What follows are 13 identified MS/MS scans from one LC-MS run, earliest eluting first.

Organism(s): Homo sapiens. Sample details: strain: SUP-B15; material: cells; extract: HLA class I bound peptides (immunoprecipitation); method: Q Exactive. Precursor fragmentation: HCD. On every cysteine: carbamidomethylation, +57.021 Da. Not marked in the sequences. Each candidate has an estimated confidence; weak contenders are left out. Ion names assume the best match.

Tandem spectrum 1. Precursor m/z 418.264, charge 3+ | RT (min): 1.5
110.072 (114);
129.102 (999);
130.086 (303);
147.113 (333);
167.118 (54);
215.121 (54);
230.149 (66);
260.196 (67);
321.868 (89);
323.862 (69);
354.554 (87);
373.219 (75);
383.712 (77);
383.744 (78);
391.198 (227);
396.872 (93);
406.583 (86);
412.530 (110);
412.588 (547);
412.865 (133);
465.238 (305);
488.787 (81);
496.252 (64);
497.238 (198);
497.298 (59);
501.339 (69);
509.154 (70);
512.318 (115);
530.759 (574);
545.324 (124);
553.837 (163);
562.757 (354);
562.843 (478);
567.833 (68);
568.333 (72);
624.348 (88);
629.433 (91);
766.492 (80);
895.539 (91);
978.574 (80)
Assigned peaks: 129.10 -> y1-18 | 412.59 -> precursor-17^3 | 562.84 -> y9^2 | 147.11 -> y1 | 130.09 -> y1-17 | 553.84 -> b9^2 | 545.32 -> b9-17^2 | 512.32 -> y8^2 | 110.07 -> H immonium | 629.43 -> y5 | 895.54 -> y7 | 624.35 -> b5 | 488.79 -> b8-17^2 | 766.49 -> y6 | 501.34 -> y4 | 260.20 -> y2 | 230.15 -> b2 | 496.25 -> internal-TKEH | 497.30 -> b8^2
Peptide call: KTKEHKQLLK
Confidence: 0.99
Alternatives: nothing close
Molecular formula: C56H101N17O15 | Theoretical neutral mass: 1251.7663 Da | Cleavages seen: 8 of 9 | Taxon: Homo sapiens | Order taken from the database: Q7-L8

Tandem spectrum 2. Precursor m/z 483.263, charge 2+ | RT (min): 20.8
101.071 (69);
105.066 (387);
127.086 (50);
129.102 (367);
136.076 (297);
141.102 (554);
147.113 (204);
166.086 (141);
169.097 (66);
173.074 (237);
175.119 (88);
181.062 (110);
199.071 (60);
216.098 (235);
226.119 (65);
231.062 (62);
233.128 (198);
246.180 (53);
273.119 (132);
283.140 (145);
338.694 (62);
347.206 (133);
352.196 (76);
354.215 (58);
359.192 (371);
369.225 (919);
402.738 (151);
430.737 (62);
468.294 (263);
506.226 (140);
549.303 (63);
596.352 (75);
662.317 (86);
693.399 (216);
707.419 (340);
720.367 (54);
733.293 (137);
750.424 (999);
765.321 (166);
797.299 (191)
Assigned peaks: 750.42 -> y7 | 369.23 -> y3 | 468.29 -> y4 | 216.10 -> b2 | 693.40 -> y6 | 283.14 -> internal-QGP | 347.21 -> y6^2 | 273.12 -> b3 | 175.12 -> y1 | 352.20 -> y3-17 | 596.35 -> y5 | 101.07 -> Q immonium | 226.12 -> internal-PQ | 338.69 -> y6-17^2 | 199.07 -> b2-17
Peptide call: SQGPQVPPR
Confidence: 0.99
Alternatives: nothing close
Molecular formula: C41H68N14O13 | Theoretical neutral mass: 964.5090 Da | Cleavages seen: 6 of 8 | Taxon: Homo sapiens | Order taken from the database: S1-Q2

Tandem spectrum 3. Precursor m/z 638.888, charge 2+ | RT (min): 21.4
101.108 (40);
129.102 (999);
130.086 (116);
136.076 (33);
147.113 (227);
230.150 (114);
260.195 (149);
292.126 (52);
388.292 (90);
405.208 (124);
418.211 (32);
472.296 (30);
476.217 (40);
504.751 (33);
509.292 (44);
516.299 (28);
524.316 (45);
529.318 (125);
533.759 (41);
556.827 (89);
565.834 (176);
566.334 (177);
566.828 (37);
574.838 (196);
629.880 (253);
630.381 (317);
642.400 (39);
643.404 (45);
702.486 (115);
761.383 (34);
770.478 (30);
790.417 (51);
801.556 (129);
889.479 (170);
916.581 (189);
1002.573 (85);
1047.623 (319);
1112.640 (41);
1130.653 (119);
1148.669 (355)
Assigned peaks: 129.10 -> y1-18 | 1148.67 -> y10 | 1047.62 -> y9 | 630.38 -> precursor-18^2 isotope | 629.88 -> precursor-18^2 | 147.11 -> y1 | 574.84 -> y10^2 | 916.58 -> y8 | 566.33 -> b10^2 isotope | 565.83 -> b10^2 | 889.48 -> b8 | 260.20 -> y2 | 801.56 -> y7 | 1130.65 -> b10 | 130.09 -> y1-17 | 702.49 -> y6 | 230.15 -> b2 | 388.29 -> y3 | 556.83 -> b10-18^2 | 790.42 -> b7 | 524.32 -> y9^2 | 509.29 -> b9^2 | 1112.64 -> b10-18 | 476.22 -> b4 | 101.11 -> a1
Peptide call: KTMDVSKVKLK
Confidence: 0.99
Alternatives: nothing close
Molecular formula: C56H105N15O16S | Theoretical neutral mass: 1275.7584 Da | Cleavages seen: 9 of 10 | Taxon: Homo sapiens | Order taken from the database: S6-K7

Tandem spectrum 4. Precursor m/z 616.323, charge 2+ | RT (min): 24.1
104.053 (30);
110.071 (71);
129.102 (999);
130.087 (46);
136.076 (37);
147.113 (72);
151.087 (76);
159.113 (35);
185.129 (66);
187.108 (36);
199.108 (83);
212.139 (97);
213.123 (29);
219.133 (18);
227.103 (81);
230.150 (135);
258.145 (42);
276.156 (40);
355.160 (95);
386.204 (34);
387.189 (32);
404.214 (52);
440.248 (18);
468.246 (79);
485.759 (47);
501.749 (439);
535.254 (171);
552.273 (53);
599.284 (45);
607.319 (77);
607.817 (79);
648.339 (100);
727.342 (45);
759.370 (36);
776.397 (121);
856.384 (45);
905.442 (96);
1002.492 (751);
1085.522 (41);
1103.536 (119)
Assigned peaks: 129.10 -> y1-18 | 1002.49 -> y8 | 501.75 -> y8^2 | 535.25 -> y4 | 230.15 -> b2 | 776.40 -> y6 | 1103.54 -> y9 | 648.34 -> y5 | 212.14 -> b2-18 | 905.44 -> y7 | 355.16 -> internal-PEQ | 199.11 -> internal-TP | 227.10 -> internal-PE | 468.25 -> internal-PEQI | 607.82 -> precursor-18^2 isotope | 607.32 -> precursor-18^2 | 147.11 -> y1 | 552.27 -> y9^2 | 404.21 -> y3 | 130.09 -> y1-17 | 599.28 -> internal-PEQIM | 727.34 -> internal-PEQIMQ | 258.15 -> y2-18 | 1085.52 -> b9 | 276.16 -> y2 | 759.37 -> y6-17 | 386.20 -> y3-18 | 387.19 -> y3-17 | 104.05 -> M immonium | 213.12 -> b2-17
Peptide call: KTPEQIMQEK
Confidence: 0.99
Alternatives: nothing close
Molecular formula: C52H90N14O18S | Theoretical neutral mass: 1230.6278 Da | Cleavages seen: 9 of 9 | Taxon: Homo sapiens | Order taken from the database: none

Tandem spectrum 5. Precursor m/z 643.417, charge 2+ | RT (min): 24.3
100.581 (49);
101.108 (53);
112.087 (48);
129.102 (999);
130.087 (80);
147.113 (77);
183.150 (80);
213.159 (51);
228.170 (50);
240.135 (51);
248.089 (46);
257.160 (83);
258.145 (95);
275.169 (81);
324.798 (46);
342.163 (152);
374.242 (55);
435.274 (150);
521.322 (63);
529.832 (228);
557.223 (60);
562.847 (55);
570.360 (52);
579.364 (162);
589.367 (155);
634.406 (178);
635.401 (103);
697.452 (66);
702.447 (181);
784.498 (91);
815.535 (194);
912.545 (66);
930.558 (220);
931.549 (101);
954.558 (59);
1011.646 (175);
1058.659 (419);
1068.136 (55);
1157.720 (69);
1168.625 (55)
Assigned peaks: 129.10 -> y1-18 | 1058.66 -> y9 | 529.83 -> y9^2 | 930.56 -> y8 | 815.54 -> y7 | 702.45 -> y6 | 634.41 -> precursor-18^2 | 1011.65 -> b9 | 579.36 -> y10^2 | 589.37 -> y5 | 258.15 -> y2-17 | 784.50 -> b7 | 257.16 -> y2-18 | 275.17 -> y2 | 130.09 -> y1-17 | 147.11 -> y1 | 1157.72 -> y10 | 697.45 -> b6 | 912.55 -> y8-18 | 521.32 -> y9-17^2 | 374.24 -> y3 | 101.11 -> a1 | 570.36 -> b10^2 | 228.17 -> b2
Peptide call: KVKDILSKVQK
Confidence: 0.99
Alternatives: nothing close
Molecular formula: C58H108N16O16 | Theoretical neutral mass: 1284.8129 Da | Cleavages seen: 10 of 10 | Taxon: Homo sapiens | Order taken from the database: none

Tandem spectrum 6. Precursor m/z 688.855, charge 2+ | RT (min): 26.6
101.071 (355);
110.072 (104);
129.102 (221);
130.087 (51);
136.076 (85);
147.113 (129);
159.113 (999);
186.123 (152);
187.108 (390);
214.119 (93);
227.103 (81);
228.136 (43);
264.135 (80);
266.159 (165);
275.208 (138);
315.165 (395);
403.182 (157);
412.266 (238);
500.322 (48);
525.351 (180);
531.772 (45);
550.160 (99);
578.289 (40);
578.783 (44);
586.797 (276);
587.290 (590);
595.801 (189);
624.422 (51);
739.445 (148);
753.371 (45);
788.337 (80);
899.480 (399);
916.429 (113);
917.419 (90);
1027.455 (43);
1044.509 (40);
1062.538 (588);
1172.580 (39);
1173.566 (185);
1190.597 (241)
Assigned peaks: 159.11 -> a2 | 587.29 -> y9-17^2 | 1062.54 -> y8 | 899.48 -> y7 | 315.17 -> b3 | 187.11 -> b2 | 101.07 -> Q immonium | 586.80 -> y9-18^2 | 1190.60 -> y9 | 412.27 -> y3 | 129.10 -> y1-18 | 595.80 -> y9^2 | 1173.57 -> y9-17 | 525.35 -> y4 | 266.16 -> internal-HK | 739.45 -> y6 | 275.21 -> y2 | 147.11 -> y1 | 110.07 -> H immonium | 136.08 -> Y immonium | 130.09 -> y1-17 | 624.42 -> y5 | 531.77 -> y8^2 | 228.14 -> internal-VQ | 1172.58 -> y9-18
Peptide call: SVQYCDVLHKK
Confidence: 0.99
Alternatives: nothing close
Molecular formula: C60H97N17O18S | Theoretical neutral mass: 1375.6918 Da | Cleavages seen: 9 of 10 | Taxon: Homo sapiens | Order taken from the database: S1-V2

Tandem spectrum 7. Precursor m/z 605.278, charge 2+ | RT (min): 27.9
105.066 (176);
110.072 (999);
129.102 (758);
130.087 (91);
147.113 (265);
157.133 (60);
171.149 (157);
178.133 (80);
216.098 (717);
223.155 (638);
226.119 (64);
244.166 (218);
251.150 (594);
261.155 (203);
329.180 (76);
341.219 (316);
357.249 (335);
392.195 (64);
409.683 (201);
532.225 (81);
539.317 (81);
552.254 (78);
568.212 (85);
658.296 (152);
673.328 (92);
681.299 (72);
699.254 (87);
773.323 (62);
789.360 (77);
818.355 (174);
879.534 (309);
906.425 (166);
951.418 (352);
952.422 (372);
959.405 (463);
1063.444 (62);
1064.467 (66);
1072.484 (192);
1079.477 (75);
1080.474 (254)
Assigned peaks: 110.07 -> H immonium | 129.10 -> y1-18 | 223.16 -> a2 | 251.15 -> b2 | 959.41 -> y7 | 147.11 -> y1 | 261.16 -> y2 | 409.68 -> b6^2 | 1072.48 -> y8 | 818.36 -> b6 | 658.30 -> y5 | 130.09 -> y1-17 | 568.21 -> internal-WDHE | 532.23 -> b8^2 | 552.25 -> b4 | 392.20 -> y3 | 773.32 -> y6 | 1063.44 -> b8
Peptide call: HLWDHEMNK
Confidence: 0.99
Alternatives: nothing close
Molecular formula: C53H76N16O15S | Theoretical neutral mass: 1208.5397 Da | Cleavages seen: 7 of 8 | Taxon: Homo sapiens | Order taken from the database: H5-E6

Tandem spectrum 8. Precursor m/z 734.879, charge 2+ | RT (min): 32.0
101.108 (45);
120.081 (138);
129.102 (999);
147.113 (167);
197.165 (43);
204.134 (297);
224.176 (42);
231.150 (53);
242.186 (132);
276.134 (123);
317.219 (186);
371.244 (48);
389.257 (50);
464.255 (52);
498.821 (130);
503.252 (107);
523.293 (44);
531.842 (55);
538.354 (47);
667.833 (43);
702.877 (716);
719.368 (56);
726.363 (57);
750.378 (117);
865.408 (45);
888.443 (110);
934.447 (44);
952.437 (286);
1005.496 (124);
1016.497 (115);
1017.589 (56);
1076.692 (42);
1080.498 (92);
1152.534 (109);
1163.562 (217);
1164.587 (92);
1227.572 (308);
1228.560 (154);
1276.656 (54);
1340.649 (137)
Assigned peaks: 129.10 -> y1-18 | 702.88 -> precursor-64^2 | 1227.57 -> y11 | 204.13 -> y2 | 952.44 -> y9 | 1163.56 -> y11-64 | 317.22 -> y3 | 147.11 -> y1 | 120.08 -> F immonium | 1340.65 -> y12 | 242.19 -> b2 | 1005.50 -> b9 | 276.13 -> internal-FQ | 750.38 -> y7 | 1016.50 -> y10-64 | 888.44 -> y9-64 | 1152.53 -> b10 | 503.25 -> b9^2 | 1080.50 -> y10 | 726.36 -> precursor-17^2 | 719.37 -> b6 | 1276.66 -> y12-64 | 464.26 -> y4 | 389.26 -> b3 | 371.24 -> b3-18 | 865.41 -> y8 | 101.11 -> a1 | 224.18 -> b2-18
Peptide call: KLFQSDTNAM[Oxidation]LGK
Confidence: 0.99
Alternatives: nothing close
Molecular formula: C63H105N17O21S | Theoretical neutral mass: 1467.7392 Da | Cleavages seen: 10 of 12 | Taxon: Homo sapiens | Order taken from the database: T7-A9

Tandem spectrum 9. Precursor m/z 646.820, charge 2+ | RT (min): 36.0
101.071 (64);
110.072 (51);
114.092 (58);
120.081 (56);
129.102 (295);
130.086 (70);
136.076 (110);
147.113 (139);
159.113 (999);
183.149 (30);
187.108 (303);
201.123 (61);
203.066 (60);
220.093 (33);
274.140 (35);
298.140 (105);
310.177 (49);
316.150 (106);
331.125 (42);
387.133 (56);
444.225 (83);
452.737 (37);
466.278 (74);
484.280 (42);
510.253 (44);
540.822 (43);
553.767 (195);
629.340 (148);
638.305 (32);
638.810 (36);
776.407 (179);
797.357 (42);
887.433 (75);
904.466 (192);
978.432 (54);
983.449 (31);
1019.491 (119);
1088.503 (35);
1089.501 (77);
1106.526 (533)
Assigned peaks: 159.11 -> a2 | 1106.53 -> y8 | 187.11 -> b2 | 129.10 -> y1-18 | 553.77 -> y8^2 | 904.47 -> y6 | 776.41 -> y5 | 629.34 -> y4 | 147.11 -> y1 | 1019.49 -> y7 | 136.08 -> Y immonium | 444.23 -> y6-17^2 | 1089.50 -> y8-17 | 887.43 -> y6-17 | 466.28 -> y3 | 130.09 -> y1-17 | 101.07 -> Q immonium | 203.07 -> internal-SD | 120.08 -> F immonium | 310.18 -> y2 | 510.25 -> y7^2 | 331.13 -> internal-SDQ | 452.74 -> y6^2 | 638.81 -> precursor-17^2 isotope | 274.14 -> b3 | 638.31 -> precursor-17^2 | 983.45 -> b8
Peptide call: SVSDQFYRYK
Confidence: 0.99
Alternatives: nothing close
Molecular formula: C59H85N15O18 | Theoretical neutral mass: 1291.6197 Da | Cleavages seen: 8 of 9 | Taxon: Homo sapiens | Order taken from the database: S1-V2

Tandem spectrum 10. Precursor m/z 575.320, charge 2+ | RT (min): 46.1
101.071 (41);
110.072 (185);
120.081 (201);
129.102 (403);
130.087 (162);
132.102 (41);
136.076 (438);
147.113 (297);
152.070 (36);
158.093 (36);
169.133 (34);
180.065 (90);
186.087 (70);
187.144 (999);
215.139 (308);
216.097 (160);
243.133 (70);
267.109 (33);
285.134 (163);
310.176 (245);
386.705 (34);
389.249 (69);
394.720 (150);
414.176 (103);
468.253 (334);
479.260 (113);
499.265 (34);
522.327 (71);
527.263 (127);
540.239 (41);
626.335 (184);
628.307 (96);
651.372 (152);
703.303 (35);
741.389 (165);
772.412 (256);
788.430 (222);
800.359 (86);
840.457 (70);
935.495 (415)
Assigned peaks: 187.14 -> a2 | 136.08 -> Y immonium | 935.50 -> y7 | 129.10 -> y1-18 | 468.25 -> y7^2 | 215.14 -> b2 | 147.11 -> y1 | 310.18 -> y2 | 788.43 -> y6 | 120.08 -> F immonium | 110.07 -> H immonium | 741.39 -> b6 | 285.13 -> internal-FH | 130.09 -> y1-17 | 651.37 -> y5 | 394.72 -> y6^2 | 527.26 -> internal-IFHE | 479.26 -> internal-HELV | 414.18 -> internal-FHE | 628.31 -> b5 | 522.33 -> y4 | 840.46 -> b7 | 243.13 -> internal-EL | 499.27 -> b4 | 267.11 -> internal-HE
Peptide call: TIFHELVYK
Confidence: 0.99
Alternatives: nothing close
Molecular formula: C56H84N12O14 | Theoretical neutral mass: 1148.6230 Da | Cleavages seen: 7 of 8 | Taxon: Homo sapiens | Order taken from the database: T1-I2

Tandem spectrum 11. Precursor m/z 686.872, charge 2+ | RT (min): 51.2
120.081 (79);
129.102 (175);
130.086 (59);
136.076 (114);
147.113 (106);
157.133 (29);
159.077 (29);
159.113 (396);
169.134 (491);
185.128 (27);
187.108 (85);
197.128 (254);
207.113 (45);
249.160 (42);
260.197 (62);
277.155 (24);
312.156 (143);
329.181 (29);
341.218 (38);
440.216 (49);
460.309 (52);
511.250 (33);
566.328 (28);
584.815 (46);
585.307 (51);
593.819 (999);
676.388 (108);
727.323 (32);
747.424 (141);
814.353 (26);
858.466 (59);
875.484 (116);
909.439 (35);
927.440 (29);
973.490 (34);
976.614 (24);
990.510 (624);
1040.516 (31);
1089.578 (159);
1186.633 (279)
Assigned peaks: 593.82 -> y11^2 | 990.51 -> y9 | 169.13 -> internal-VP-28 | 159.11 -> a2 | 1186.63 -> y11 | 197.13 -> internal-VP | 129.10 -> y1-18 | 1089.58 -> y10 | 312.16 -> internal-PVD | 747.42 -> y7 | 875.48 -> y8 | 676.39 -> y6 | 147.11 -> y1 | 187.11 -> b2 | 260.20 -> y2 | 130.09 -> y1-17 | 460.31 -> y4 | 585.31 -> y11-17^2 | 440.22 -> internal-PVDQ | 584.82 -> y11-18^2 | 973.49 -> y9-17 | 511.25 -> internal-PVDQA | 159.08 -> internal-AS
Peptide call: SVPVDQASESLLK
Confidence: 0.99
Alternatives: nothing close
Molecular formula: C59H101N15O22 | Theoretical neutral mass: 1371.7246 Da | Cleavages seen: 9 of 12 | Taxon: Homo sapiens | Order taken from the database: S1-V2, S8-E9, S10-L11

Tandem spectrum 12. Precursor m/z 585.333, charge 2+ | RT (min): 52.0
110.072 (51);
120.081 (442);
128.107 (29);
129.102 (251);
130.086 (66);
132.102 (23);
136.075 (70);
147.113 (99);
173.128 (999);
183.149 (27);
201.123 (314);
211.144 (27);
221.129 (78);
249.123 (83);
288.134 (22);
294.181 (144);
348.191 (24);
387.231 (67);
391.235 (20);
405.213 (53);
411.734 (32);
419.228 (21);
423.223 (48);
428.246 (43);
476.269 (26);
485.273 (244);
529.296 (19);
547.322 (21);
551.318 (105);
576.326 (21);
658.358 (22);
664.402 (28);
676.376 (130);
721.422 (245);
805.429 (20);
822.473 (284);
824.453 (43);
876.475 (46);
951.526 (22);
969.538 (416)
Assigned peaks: 173.13 -> a2 | 120.08 -> F immonium | 969.54 -> y8 | 201.12 -> b2 | 822.47 -> y7 | 129.10 -> y1-18 | 721.42 -> y6 | 485.27 -> y8^2 | 294.18 -> y2 | 551.32 -> y4 | 147.11 -> y1 | 249.12 -> internal-FT | 221.13 -> internal-FT-28 | 130.09 -> y1-17 | 405.21 -> y3-18 | 423.22 -> y3 | 876.48 -> b8 | 411.73 -> y7^2 | 664.40 -> y5 | 476.27 -> y8-18^2 | 348.19 -> b3 | 951.53 -> y8-18 | 419.23 -> internal-IFTG | 576.33 -> precursor-18^2
Peptide call: SIFTGIKEFK
Confidence: 0.99
Alternatives: nothing close
Molecular formula: C56H88N12O15 | Theoretical neutral mass: 1168.6492 Da | Cleavages seen: 8 of 9 | Taxon: Homo sapiens | Order taken from the database: S1-I2

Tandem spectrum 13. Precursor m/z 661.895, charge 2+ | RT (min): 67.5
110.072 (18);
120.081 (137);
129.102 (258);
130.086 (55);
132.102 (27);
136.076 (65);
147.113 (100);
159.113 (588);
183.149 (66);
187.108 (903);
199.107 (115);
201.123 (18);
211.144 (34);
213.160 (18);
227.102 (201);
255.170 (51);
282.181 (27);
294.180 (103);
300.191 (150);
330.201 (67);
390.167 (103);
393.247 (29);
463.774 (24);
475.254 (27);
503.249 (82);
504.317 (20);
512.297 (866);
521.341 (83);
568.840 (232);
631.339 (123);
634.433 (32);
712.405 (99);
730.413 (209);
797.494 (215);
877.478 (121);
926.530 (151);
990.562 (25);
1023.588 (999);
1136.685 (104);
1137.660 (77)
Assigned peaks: 1023.59 -> y8 | 187.11 -> b2 | 512.30 -> y8^2 | 159.11 -> a2 | 129.10 -> y1-18 | 568.84 -> y9^2 | 797.49 -> y6 | 730.41 -> internal-PEYLKV | 227.10 -> internal-PE | 926.53 -> y7 | 300.19 -> b3 | 120.08 -> F immonium | 199.11 -> internal-PE-28 | 1136.69 -> y9 | 294.18 -> y2 | 390.17 -> internal-PEY | 147.11 -> y1 | 521.34 -> y4 | 503.25 -> internal-LPEY | 183.15 -> internal-LP-28 | 136.08 -> Y immonium | 130.09 -> y1-17 | 211.14 -> internal-LP | 634.43 -> y5 | 393.25 -> y3 | 282.18 -> b3-18 | 463.77 -> y7^2 | 504.32 -> y4-17 | 213.16 -> internal-VL
Peptide call: SVLPEYLKVFK
Confidence: 0.99
Alternatives: nothing close
Molecular formula: C65H103N13O16 | Theoretical neutral mass: 1321.7646 Da | Cleavages seen: 9 of 10 | Taxon: Homo sapiens | Order taken from the database: S1-V2